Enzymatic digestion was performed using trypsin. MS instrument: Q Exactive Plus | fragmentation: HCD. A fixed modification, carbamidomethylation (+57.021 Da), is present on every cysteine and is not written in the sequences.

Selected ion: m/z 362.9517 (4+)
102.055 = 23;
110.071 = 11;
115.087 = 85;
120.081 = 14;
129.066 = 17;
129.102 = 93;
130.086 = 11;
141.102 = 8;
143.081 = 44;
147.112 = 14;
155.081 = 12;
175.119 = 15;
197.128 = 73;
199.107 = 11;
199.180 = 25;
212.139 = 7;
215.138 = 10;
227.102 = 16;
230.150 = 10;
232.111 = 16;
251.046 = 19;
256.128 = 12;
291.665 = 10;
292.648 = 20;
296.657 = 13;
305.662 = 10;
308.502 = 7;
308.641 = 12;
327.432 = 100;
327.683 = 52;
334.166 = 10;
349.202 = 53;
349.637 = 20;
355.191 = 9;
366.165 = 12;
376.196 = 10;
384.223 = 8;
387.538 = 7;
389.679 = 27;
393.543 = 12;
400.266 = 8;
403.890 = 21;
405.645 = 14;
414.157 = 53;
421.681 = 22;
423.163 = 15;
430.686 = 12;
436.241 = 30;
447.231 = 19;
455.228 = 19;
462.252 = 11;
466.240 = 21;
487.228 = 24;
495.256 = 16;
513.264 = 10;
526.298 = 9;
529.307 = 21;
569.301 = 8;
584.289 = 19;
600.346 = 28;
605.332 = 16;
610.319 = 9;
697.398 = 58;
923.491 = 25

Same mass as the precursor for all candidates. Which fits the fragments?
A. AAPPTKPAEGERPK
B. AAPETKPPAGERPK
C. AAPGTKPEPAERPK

C, sequence AAPGTKPEPAERPK. How many b and y ions match? 7 for A, 7 for B and 14 for C.

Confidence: very high
Matched peaks:
immonium E 102.06
a(2) 115.09
y(1)-H2O 129.10
y(1)-NH3 130.09
b(2) 143.08
y(1) 147.11
a(3) 212.14
internal PGT 256.13
y(8)^3+ 308.50
y(12)^4+ 327.43
y(12)^4+ M+1 327.68
y(6)^2+ 349.20
internal PGTK 384.22
y(3) 400.27
y(11)^3+ 403.89
y(12)^3+ 436.24
y(8)^2+ 462.25
b(6) 526.30
y(4) 529.31
y(5) 600.35
y(11)^2+ 605.33
internal PGTKPE 610.32
y(6) 697.40
y(8) 923.49